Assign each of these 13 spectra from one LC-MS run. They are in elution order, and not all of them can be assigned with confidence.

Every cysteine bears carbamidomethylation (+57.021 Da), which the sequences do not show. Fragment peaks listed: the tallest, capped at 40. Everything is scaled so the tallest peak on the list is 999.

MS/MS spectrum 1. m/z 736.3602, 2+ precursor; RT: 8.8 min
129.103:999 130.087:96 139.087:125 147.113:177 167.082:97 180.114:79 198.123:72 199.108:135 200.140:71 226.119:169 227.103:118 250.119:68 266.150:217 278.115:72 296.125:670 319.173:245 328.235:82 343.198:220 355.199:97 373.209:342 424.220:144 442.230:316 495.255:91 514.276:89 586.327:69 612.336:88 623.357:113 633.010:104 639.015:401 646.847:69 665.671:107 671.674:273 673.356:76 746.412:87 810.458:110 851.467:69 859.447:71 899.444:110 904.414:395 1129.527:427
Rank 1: KVDPQPQSTGDGSR (prob. 0.60)
Neutral mass: 1470.706 Da
Ion assignments:
ion	m/z
y3	319.173
b3	343.198
y9	904.414
y11	1129.527

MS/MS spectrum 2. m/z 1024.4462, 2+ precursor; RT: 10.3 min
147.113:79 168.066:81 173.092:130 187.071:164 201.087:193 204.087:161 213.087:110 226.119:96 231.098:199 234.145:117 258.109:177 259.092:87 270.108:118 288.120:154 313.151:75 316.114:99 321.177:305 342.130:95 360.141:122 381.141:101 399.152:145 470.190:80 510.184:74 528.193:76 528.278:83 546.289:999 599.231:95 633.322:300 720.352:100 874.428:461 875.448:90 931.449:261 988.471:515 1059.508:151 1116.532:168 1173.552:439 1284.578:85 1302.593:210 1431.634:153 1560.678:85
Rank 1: AEGETEEEGGAGGPGSSPQSSK (prob. 0.99)
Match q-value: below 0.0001; Protein: Microtubule associated protein 1A (MAP1A, A0ABI7Z5R3); Location: 2140-2161; Neutral mass: 2046.878 Da
Ion assignments:
ion	m/z
y1	147.113
a2	173.092
internal EG	187.071
b2	201.087
internal ET-H2O	213.087
internal PQ	226.119
internal ET	231.098
y2	234.145
b3	258.109
internal EE	259.092
internal GET-H2O	270.108
internal GET	288.120
internal SPQ	313.151
internal EGE	316.114
y3	321.177
internal ETE-H2O	342.130
internal ETE	360.141
b5-H2O	470.190
y5-H2O	528.278
y5	546.289
b6-H2O	599.231
y6	633.322
y7	720.352
y9	874.428
y10	931.449
y11	988.471
y12	1059.508
y13	1116.532
y14	1173.552
y15-H2O	1284.578
y15	1302.593
y16	1431.634
y17	1560.678

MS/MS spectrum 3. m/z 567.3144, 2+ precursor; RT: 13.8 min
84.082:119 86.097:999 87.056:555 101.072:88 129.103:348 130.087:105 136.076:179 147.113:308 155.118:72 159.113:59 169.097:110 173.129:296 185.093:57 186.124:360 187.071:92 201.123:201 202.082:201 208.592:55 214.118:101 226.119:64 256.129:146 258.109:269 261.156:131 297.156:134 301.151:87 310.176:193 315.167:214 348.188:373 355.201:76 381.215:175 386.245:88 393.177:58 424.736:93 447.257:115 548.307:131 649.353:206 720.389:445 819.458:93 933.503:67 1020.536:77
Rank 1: LSNVATTVSNK (prob. 0.99)
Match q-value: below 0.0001; Protein: Vesicular inhibitory amino acid transporter (SLC32A1, A0ABI7YI24); Location: 9-19; Neutral mass: 1132.614 Da
Ion assignments:
ion	m/z
imm(K-NH3)	84.082
imm(L/I)	86.097
imm(N)	87.056
y1-H2O	129.103
y1-NH3	130.087
y1	147.113
a2	173.129
internal NV-CO	186.124
b2	201.123
internal SN	202.082
internal NV	214.118
y2	261.156
b3-H2O	297.156
internal SNV	301.151
b3	315.167
y3	348.188
y4	447.257
y5	548.307
y6	649.353
y7	720.389
y8	819.458
y9	933.503
y10	1020.536

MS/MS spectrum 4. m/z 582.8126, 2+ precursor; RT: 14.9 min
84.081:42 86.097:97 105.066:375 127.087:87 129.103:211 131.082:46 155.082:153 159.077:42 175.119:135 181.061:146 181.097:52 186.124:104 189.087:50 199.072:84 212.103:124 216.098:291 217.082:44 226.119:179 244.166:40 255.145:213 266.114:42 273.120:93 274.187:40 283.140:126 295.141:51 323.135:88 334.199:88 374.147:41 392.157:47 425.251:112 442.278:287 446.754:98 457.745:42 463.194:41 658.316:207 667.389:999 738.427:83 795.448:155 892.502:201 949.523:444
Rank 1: SQGPGAPQPGLR (prob. 0.99)
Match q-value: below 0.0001; Protein: Zinc finger piccolo-type domain-containing protein (BSN, A0ABI7ZKT6); Location: 274-285; Neutral mass: 1163.611 Da
Ion assignments:
ion	m/z
imm(L/I)	86.097
internal GP-CO	127.087
internal GP	155.082
y1	175.119
b2-NH3	199.072
internal GPG	212.103
b2	216.098
internal PQ	226.119
b3	273.120
internal QGP	283.140
y6²⁺	334.199
y4-NH3	425.251
y4	442.278
y9²⁺	446.754
y6	667.389
y7	738.427
y8	795.448
y9	892.502
y10	949.523

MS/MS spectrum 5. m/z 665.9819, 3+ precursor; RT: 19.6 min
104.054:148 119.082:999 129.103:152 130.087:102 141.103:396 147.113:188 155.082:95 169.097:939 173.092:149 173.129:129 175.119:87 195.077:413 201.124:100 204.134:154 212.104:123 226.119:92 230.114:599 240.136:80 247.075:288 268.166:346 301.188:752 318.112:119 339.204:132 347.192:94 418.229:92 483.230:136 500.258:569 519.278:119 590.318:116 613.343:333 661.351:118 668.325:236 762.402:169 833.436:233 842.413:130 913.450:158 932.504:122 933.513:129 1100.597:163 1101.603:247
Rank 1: ISEDSNHSSAPPSLASDPGK (prob. 0.60)
Neutral mass: 1994.924 Da
Ion assignments:
ion	m/z
y1-H2O	129.103
y1-NH3	130.087
y1	147.113
a2	173.129
b2	201.124
y2	204.134
y3	301.188
Probable co-eluting peptide: TQPAVATAATAAEK [z=2] - b2 230.114, y3 347.192, y4 418.229, y5 519.278, y6 590.318, y7 661.351, y8 762.402, y9 833.436, y10 932.504, y12 1100.597

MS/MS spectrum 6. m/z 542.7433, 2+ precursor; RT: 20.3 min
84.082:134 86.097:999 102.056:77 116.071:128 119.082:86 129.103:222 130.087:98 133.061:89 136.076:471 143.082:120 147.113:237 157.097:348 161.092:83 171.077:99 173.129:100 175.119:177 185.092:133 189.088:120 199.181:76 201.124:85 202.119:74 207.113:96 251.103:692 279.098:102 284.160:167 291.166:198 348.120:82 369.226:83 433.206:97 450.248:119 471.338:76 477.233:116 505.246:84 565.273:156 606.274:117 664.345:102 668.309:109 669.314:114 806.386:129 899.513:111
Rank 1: DYSLEGESGK (prob. 0.99)
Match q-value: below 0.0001; Protein: Signal recognition particle subunit SRP68 (SRP68, A0ABI7XYM5); Location: 532-541; Neutral mass: 1083.472 Da
Ion assignments:
ion	m/z
imm(K-NH3)	84.082
imm(L/I)	86.097
imm(E)	102.056
y1-H2O	129.103
y1-NH3	130.087
imm(Y)	136.076
y1	147.113
internal SL-CO	173.129
internal SL	201.124
a2	251.103
b2	279.098
y3	291.166
b3-H2O	348.120
y5	477.233
y6	606.274
y8	806.386

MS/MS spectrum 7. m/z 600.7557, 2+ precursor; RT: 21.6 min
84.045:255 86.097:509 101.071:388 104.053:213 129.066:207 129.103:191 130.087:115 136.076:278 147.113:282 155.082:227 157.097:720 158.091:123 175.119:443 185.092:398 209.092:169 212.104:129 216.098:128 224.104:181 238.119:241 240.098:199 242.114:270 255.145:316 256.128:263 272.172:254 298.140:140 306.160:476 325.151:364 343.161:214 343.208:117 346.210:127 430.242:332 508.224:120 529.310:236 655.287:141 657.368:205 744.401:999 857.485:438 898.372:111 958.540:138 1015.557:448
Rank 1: SSQDQFSDMR (prob. 0.90)
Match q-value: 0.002; Protein: LIM domain 7 (LMO7, A0ABI7W017); Location: 1141-1150; Neutral mass: 1199.497 Da
Ion assignments:
ion	m/z
imm(Q-NH3)	84.045
imm(Q)	101.071
imm(M)	104.053
y1-NH3	158.091
y1	175.119
y2	306.160
y4	508.224
y5	655.287
y7	898.372

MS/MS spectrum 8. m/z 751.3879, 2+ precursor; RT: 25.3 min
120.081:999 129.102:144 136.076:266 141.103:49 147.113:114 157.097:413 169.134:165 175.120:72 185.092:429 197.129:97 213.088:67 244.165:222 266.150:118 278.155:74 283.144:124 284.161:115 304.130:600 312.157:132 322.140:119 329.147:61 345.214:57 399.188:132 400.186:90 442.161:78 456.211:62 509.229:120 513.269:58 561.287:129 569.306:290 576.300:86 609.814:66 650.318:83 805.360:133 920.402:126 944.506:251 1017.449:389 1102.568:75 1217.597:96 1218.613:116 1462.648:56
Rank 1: SPVPPPAATDPPEAR (prob. 0.90)
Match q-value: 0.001; Protein: Striated muscle enriched protein kinase (SPEG, A0ABI7ZDH5); Location: 607-621; Neutral mass: 1500.761 Da
Ion assignments:
ion	m/z
a2	157.097
y1	175.120
b2	185.092
b3-H2O	266.150
b3	284.161
internal PAATD	456.211
y11²⁺	561.287
y5	569.306
y12²⁺	609.814
y12	1218.613
Probable co-eluting peptide: SSFYPDGGDQETAK [z=2] - y1 147.113, b3 322.140, y5 576.300, y9 920.402, y10 1017.449

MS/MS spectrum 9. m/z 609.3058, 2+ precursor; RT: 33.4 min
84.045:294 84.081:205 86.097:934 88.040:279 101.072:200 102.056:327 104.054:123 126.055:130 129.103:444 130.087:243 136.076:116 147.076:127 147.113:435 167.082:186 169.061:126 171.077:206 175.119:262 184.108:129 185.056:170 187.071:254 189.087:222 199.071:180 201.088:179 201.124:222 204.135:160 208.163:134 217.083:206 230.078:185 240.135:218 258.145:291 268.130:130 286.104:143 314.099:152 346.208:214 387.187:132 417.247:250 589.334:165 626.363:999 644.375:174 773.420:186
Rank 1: EGVAEEVVEEK (prob. 0.60)
Neutral mass: 1216.597 Da
Ion assignments:
ion	m/z
imm(E-H2O)	84.045
imm(K-NH3)	84.081
a1	102.056
y1-H2O	129.103
y1-NH3	130.087
y1	147.113
b2-H2O	169.061
b2	187.071
a3	258.145
b3-H2O	268.130
y3-H2O	387.187

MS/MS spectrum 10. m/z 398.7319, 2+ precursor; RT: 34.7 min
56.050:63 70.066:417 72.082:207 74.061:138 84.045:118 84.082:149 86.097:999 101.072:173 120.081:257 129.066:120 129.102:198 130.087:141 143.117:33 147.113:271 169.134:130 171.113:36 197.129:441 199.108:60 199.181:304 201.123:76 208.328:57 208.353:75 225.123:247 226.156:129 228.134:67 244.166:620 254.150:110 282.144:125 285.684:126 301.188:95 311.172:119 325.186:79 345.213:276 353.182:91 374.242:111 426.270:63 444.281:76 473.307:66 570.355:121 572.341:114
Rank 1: [Gln->pyro-Glu]-QLGAVTPK (prob. 0.99)
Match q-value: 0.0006; Protein: SEC14 like lipid binding 2 (SEC14L2, A0ABI7YFI6); Location: 478-485; Neutral mass: 795.449 Da
Ion assignments:
ion	m/z
imm(P)	70.066
imm(V)	72.082
imm(T)	74.061
a1	84.045
imm(K-NH3)	84.082
imm(L/I)	86.097
imm(Q)	101.072
internal GA	129.066
y1-H2O	129.102
y1-NH3	130.087
internal LG-CO	143.117
y1	147.113
internal LG	171.113
a2	197.129
internal TP	199.108
internal VT	201.123
b2	225.123
y2-H2O	226.156
internal GAV	228.134
y2	244.166
a3	254.150
b3	282.144
a4	325.186
y3	345.213
b4	353.182
y4-H2O	426.270
y4	444.281
y6	572.341

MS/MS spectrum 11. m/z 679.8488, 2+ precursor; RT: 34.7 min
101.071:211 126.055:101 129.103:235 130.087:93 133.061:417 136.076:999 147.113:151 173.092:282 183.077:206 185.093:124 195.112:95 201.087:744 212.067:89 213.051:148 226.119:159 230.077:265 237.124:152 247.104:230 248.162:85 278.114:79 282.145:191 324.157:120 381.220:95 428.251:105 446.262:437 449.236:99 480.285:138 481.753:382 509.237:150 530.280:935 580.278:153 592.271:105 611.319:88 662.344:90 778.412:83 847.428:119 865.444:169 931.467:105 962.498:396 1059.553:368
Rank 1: EAVPPSVVMSSQK (prob. 0.99)
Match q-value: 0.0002; Neutral mass: 1357.683 Da
Ion assignments:
ion	m/z
imm(Q)	101.071
y1-H2O	129.103
y1-NH3	130.087
y1	147.113
a2	173.092
b2-H2O	183.077
internal PS	185.093
internal PP	195.112
b2	201.087
b3-H2O	282.145
y4	449.236
internal PPSVV	480.285
y9²⁺	481.753
y10²⁺	530.280
y5	580.278
internal PPSVVM	611.319
y7	778.412
y8-H2O	847.428
y8	865.444
y9	962.498
y10	1059.553

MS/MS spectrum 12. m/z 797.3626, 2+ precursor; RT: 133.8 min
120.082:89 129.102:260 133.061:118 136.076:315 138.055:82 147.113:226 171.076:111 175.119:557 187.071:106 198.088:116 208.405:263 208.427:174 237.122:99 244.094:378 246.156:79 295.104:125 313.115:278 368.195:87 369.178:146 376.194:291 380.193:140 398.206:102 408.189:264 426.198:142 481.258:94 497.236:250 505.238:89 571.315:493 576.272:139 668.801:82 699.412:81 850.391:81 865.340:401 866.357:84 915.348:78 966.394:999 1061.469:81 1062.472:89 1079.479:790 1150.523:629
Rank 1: EGGSLALTCEAESNR (prob. 0.99)
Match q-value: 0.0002; Protein: Melanoma cell adhesion molecule (MCAM, A0ABI7YS27); Location: 563-577; Neutral mass: 1592.711 Da
Ion assignments:
ion	m/z
y1	175.119
b2	187.071
b3	244.094
b4-H2O	313.115
y3	376.194
b5-H2O	426.198
b6-H2O	497.236
y4	505.238
y5	576.272
y7	865.340
y8	966.394
y9-H2O	1061.469
y9-H2O M+1	1062.472
y9	1079.479
y10	1150.523

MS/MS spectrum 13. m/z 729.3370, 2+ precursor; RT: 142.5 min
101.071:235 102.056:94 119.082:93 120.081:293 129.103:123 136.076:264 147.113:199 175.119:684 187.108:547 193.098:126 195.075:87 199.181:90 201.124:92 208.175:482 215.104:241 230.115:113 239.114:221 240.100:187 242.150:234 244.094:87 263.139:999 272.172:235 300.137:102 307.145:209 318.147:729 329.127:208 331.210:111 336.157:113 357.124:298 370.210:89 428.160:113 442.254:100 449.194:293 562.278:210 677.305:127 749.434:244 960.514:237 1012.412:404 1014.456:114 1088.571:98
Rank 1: DVTQSLENYTCK (prob. 0.90)
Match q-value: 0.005; Protein: Trafficking protein particle complex 9 (TRAPPC9, A0ABI7WES7); Location: 509-520; Neutral mass: 1456.659 Da
Ion assignments:
ion	m/z
imm(Q)	101.071
imm(E)	102.056
y1-H2O	129.103
imm(Y)	136.076
y1	147.113
a2	187.108
b2	215.104
y2	307.145
y8	1014.456

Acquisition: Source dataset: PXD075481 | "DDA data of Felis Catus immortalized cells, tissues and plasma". Sample: Felis catus. Resource study building a PeptideAtlas of the domestic cat proteome from immortalized feline cell lines, several tissues and serum using DDA proteomics. Tissues come from a single healthy cat, acquired as technical replicate runs; the aim is identification coverage, not comparison between groups. For digestion, trypsin was used. Peptides were fragmented with HCD and the spectra were recorded on Q Exactive HF.